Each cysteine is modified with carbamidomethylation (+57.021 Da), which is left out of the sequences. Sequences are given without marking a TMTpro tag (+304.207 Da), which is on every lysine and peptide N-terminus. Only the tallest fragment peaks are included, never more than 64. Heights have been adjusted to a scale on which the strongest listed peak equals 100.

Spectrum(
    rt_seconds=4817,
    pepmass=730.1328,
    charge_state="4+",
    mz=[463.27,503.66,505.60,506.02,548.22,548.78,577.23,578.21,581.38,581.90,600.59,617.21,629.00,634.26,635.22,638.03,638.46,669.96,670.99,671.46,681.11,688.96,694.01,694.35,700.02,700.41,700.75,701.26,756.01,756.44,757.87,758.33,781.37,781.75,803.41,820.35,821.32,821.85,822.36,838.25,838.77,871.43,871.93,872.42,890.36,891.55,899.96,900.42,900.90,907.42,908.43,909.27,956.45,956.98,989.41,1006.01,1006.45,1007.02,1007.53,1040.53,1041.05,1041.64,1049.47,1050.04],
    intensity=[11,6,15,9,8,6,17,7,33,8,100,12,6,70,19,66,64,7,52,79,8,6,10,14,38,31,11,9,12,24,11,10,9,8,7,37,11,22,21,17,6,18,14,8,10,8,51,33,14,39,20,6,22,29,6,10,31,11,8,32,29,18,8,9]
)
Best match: KDEAGEYIQVGIVSWGNGCAR (confidence 0.99)
Modifications: only the fixed ones
Formula: C115[13C]14H203N31[15N]4O39S
Precursor error: -1.0 ppm
Backbone bonds with an ion: 10 of 20
Protein: Trypsin-like protease (KY5_1984c, A0A291Q5W9)
Location: 233-253
Neutral mass: 2916.502 Da
Annotation: 634.26 y6 | 638.46 y12++ | 899.96 b11++ | 907.42 y8 | 820.35 y7 | 1006.45 y9 | 956.45 b12++ | 908.43 y8 isotope | 635.22 y6 isotope | 871.43 b10++ | 577.23 y5 | 617.21 y6-NH3 | 463.27 y4 | 821.32 y7 isotope | 757.87 b8++ | 1006.01 b13++ | 890.36 y8-NH3 | 1050.04 b14++ | 803.41 y7-NH3 | 578.21 y5 isotope | 503.66 y9++ | 989.41 y9-NH3

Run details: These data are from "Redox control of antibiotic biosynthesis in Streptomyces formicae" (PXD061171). In terms of species, the sample is from Streptomyces formicae. Sample conditions: material: whole-cell biomass; medium: SFM agar; time: 5 days growth. Digestion: trypsin. Mass spectrometer Orbitrap Eclipse, fragmentation CID. Expect fragment mass errors of up to 0.5 m/z.